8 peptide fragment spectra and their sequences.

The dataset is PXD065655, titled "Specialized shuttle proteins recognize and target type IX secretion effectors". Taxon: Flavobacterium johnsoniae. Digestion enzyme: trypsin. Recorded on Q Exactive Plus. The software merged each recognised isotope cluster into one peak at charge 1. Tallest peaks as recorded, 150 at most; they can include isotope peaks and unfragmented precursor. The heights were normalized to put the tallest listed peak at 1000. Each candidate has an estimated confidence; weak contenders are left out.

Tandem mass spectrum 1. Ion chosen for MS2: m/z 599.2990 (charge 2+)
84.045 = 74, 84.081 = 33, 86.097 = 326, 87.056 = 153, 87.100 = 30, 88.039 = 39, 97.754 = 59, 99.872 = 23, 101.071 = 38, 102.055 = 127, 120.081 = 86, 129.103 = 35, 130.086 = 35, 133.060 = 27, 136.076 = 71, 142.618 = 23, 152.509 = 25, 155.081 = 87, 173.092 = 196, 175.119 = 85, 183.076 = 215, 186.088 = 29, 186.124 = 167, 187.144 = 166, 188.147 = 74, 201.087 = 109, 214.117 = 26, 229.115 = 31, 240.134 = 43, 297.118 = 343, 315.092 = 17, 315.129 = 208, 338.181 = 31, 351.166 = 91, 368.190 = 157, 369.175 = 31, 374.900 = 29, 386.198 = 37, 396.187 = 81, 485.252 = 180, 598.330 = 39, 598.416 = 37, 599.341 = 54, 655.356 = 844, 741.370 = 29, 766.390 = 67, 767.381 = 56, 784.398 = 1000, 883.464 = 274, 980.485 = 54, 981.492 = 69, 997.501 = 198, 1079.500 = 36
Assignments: immonium E-H2O 84.045, immonium L/I 86.097, immonium N 87.056, immonium L/I M+1 87.100, a(1) 102.055, immonium F 120.081, immonium Y 136.076, a(2) 173.092, y(1) 175.119, b(2)-H2O 183.076, internal AN 186.088, internal NV-CO 186.124, b(2) 201.087, internal NV 214.117, b(3)-H2O 297.118, b(3) 315.129, y(2) 338.181, b(4)-H2O 396.187, y(3) 485.252, y(5) 655.356, y(6)-H2O 766.390, y(6) 784.398, y(7) 883.464, y(8)-NH3 980.485, y(8) 997.501
Candidate: EANVEGIFYR [firm]
Modifications: none | Monoisotopic mass: 1196.5826 Da | Bond coverage: 7 of 9 | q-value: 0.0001

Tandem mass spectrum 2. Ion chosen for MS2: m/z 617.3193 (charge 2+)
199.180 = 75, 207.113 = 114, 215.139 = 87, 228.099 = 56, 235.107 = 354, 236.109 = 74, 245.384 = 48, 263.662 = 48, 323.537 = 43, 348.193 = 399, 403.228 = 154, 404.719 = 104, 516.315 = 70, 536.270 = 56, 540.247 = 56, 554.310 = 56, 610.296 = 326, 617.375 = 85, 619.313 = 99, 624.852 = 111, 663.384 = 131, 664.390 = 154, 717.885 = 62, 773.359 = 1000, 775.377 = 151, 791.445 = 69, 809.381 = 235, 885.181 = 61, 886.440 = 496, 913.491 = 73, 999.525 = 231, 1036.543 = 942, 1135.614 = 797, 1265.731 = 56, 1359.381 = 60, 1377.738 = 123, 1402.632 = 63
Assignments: a(2) 207.113, b(2) 235.107, b(2) M+1 236.109, b(3) 348.193, y(5) 610.296, y(6) 773.359, y(7) 886.440, y(8) 999.525
Candidate: YALLYTYNGR [good]
Modifications: none | Monoisotopic mass: 1232.6190 Da | Bond coverage: 4 of 9 | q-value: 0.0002

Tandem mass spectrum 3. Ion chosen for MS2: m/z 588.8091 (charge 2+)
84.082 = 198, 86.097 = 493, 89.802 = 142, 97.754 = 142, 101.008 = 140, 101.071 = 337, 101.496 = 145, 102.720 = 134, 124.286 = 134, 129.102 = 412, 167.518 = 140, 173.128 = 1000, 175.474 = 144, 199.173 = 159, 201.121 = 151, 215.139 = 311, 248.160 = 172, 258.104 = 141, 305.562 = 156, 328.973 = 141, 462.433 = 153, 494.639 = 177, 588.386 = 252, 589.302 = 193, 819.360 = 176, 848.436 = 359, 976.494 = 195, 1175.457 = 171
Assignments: immonium K-NH3 84.082, immonium L/I 86.097, immonium Q 101.071, y(1)-H2O 129.102, a(2) 173.128, b(2) 201.121, y(2) 248.160, y(7) 848.436, y(8) 976.494
Candidate: SLQEDIKDTK [good]
Modifications: none | Monoisotopic mass: 1175.6034 Da | Bond coverage: 3 of 9 | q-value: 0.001

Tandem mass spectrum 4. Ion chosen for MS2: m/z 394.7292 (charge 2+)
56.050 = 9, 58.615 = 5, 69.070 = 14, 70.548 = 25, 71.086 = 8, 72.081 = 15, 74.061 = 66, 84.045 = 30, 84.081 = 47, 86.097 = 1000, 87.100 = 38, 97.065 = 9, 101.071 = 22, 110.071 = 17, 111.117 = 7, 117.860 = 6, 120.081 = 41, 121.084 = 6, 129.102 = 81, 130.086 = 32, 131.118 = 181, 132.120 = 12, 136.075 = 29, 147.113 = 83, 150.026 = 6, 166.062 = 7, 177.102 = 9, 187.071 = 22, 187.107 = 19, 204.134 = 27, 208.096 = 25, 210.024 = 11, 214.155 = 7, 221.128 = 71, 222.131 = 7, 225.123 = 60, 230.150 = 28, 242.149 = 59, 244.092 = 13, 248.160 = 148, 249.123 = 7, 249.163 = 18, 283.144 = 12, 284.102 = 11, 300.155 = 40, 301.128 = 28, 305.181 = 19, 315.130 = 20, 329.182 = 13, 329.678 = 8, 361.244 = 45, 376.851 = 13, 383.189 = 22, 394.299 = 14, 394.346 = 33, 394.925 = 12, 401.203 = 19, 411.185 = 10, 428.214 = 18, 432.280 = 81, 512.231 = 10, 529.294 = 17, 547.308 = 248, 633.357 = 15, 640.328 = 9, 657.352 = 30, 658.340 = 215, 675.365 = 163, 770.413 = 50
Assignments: immonium T 74.061, immonium Q-NH3 84.045, immonium K-NH3 84.081, immonium L/I 86.097, immonium L/I M+1 87.100, immonium Q 101.071, y(1)-H2O 129.102, y(1)-NH3 130.086, y(1) 147.113, internal DA 187.071, a(2) 214.155, b(2)-NH3 225.123, y(2)-H2O 230.150, b(2) 242.149, internal QD 244.092, y(2) 248.160, y(2) M+1 249.163, internal DAL 300.155, internal QDA 315.130, a(3) 329.182, y(3) 361.244, internal DALT 401.203, b(4)-NH3 411.185, b(4) 428.214, y(4) 432.280, y(5)-H2O 529.294, y(5) 547.308, y(6)-H2O 657.352, y(6)-NH3 658.340, y(6) 675.365
Candidate: LQDALTK [firm]
Modifications: none | Monoisotopic mass: 787.4440 Da | Bond coverage: 6 of 6 | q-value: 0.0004

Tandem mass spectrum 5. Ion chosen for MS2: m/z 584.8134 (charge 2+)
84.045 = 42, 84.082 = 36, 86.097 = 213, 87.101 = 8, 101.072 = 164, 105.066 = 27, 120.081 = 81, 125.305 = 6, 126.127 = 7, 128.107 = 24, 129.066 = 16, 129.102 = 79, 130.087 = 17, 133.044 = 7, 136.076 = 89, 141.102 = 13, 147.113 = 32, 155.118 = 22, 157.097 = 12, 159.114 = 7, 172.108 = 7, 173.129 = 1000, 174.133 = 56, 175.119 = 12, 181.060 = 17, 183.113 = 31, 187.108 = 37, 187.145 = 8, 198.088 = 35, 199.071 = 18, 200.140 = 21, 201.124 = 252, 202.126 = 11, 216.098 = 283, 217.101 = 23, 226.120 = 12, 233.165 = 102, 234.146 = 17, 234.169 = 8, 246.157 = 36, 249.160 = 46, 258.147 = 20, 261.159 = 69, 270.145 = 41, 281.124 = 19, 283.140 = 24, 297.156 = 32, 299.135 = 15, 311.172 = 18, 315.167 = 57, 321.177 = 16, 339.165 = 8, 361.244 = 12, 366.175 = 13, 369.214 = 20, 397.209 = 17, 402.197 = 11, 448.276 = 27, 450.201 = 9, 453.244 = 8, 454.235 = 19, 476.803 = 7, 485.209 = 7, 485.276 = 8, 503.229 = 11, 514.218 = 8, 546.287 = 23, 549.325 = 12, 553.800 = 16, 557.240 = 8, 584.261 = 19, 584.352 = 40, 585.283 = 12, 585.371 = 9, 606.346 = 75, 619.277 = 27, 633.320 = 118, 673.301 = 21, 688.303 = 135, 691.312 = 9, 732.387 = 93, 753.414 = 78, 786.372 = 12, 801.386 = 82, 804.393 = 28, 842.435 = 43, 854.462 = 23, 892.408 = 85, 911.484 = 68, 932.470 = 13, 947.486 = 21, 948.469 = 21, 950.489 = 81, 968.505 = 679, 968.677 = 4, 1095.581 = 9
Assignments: immonium E-H2O 84.045, immonium K-NH3 84.082, immonium L/I 86.097, immonium L/I M+1 87.101, y(1)-H2O 129.102, y(1)-NH3 130.087, immonium Y 136.076, y(1) 147.113, a(2) 173.129, a(2) M+1 174.133, b(2)-H2O 183.113, b(2) 201.124, b(2) M+1 202.126, y(2) 234.146, internal KE 258.147, b(3)-H2O 297.156, b(3) 315.167, y(3) 397.209, b(4) 402.197, y(7) 854.462, y(8)-H2O 950.489, y(8) 968.505
Candidate: SINSKEIYSK [firm]
Modifications: none | Monoisotopic mass: 1167.6136 Da | Bond coverage: 6 of 9 | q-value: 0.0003

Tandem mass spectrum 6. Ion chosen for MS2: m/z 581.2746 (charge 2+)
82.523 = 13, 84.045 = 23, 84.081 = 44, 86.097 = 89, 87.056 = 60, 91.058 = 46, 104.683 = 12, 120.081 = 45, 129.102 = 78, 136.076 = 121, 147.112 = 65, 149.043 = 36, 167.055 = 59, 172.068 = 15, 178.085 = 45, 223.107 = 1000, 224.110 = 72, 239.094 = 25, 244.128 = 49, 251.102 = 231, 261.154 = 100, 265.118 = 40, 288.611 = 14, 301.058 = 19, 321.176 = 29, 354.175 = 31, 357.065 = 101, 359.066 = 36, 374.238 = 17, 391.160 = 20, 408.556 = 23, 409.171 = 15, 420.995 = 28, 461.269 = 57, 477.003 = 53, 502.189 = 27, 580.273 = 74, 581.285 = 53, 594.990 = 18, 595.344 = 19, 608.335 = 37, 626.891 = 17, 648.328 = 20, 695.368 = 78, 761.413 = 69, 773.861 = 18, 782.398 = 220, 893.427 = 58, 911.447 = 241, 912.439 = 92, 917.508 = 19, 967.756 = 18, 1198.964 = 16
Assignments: immonium E-H2O 84.045, immonium K-NH3 84.081, immonium L/I 86.097, immonium N 87.056, immonium F 120.081, y(1)-H2O 129.102, immonium Y 136.076, y(1) 147.112, a(2) 223.107, a(2) M+1 224.110, y(2)-NH3 244.128, b(2) 251.102, y(2) 261.154, y(3) 374.238, internal SSFS 409.171, y(4) 461.269, y(5) 608.335, y(6) 695.368, y(7) 782.398, y(8)-H2O 893.427, y(8) 911.447
Candidate: SYESSFSINK [firm]
Modifications: none | Monoisotopic mass: 1160.5350 Da | Bond coverage: 8 of 9 | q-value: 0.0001

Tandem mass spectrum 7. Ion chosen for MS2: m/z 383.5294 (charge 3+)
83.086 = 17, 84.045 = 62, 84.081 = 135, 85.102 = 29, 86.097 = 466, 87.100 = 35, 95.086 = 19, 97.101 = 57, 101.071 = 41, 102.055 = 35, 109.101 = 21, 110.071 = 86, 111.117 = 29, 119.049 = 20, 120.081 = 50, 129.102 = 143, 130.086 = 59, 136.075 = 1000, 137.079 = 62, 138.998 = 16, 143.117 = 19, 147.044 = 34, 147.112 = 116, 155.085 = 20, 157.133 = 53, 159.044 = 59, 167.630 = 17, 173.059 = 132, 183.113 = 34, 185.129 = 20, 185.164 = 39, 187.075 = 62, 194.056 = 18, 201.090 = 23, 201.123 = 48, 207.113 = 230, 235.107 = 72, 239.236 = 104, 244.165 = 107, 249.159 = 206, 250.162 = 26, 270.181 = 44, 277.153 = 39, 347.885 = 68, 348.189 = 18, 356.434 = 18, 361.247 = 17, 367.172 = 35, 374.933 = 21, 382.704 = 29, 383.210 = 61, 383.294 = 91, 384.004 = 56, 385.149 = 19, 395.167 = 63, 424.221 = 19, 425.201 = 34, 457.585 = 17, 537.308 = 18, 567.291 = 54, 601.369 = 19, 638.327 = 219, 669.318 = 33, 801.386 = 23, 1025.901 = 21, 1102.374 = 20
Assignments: immonium E-H2O 84.045, immonium K-NH3 84.081, immonium L/I 86.097, immonium L/I M+1 87.100, immonium E 102.055, immonium H 110.071, y(1)-H2O 129.102, y(1)-NH3 130.086, immonium Y 136.075, immonium Y M+1 137.079, y(1) 147.112, internal LA-CO 157.133, internal LA 185.129, internal AY-CO 207.113, internal AY 235.107, y(2) 244.165, a(2) 249.159, a(2) M+1 250.162, b(2) 277.153, b(3) 348.189, internal AEGH 395.167, y(5) 567.291, y(6) 638.327, y(7) 801.386
Candidate: YLAYAEGHPK [firm]
Modifications: none | Monoisotopic mass: 1147.5662 Da | Bond coverage: 6 of 9 | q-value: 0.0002

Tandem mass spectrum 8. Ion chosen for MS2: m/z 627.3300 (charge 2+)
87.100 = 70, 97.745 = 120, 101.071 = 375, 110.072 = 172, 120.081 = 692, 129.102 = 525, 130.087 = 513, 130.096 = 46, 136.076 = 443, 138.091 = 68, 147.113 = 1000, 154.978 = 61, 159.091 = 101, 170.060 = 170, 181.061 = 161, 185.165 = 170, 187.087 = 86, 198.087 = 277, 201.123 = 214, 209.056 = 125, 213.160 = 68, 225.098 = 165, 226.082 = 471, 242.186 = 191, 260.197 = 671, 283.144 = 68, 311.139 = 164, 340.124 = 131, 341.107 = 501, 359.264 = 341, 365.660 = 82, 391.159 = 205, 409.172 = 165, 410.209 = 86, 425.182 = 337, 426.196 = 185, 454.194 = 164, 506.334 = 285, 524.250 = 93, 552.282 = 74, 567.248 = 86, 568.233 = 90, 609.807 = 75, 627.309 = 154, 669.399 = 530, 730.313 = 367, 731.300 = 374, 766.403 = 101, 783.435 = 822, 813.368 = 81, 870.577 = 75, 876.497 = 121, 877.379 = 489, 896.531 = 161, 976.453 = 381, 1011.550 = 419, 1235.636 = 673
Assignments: a(1) 101.071, immonium F 120.081, y(1)-H2O 129.102, y(1)-NH3 130.087, immonium Y 136.076, y(1) 147.113, internal VI-CO 185.165, internal VI 213.160, b(2)-H2O 225.098, b(2)-NH3 226.082, y(2)-H2O 242.186, y(2) 260.197, internal YF-CO 283.144, internal YF 311.139, b(3)-H2O 340.124, b(3)-NH3 341.107, y(3) 359.264, internal YFV 410.209, internal NYF 425.182, b(4)-NH3 454.194, y(4) 506.334, internal NYFV 524.250, b(5)-H2O 567.248, b(5)-NH3 568.233, y(5) 669.399, b(6)-H2O 730.313, b(6)-NH3 731.300, y(6) 783.435, b(7)-H2O 877.379, y(7) 896.531, b(8)-H2O 976.453, y(8) 1011.550
Candidate: QNDLNYFVIK [firm]
Modifications: none | Monoisotopic mass: 1252.6452 Da | Bond coverage: 8 of 9 | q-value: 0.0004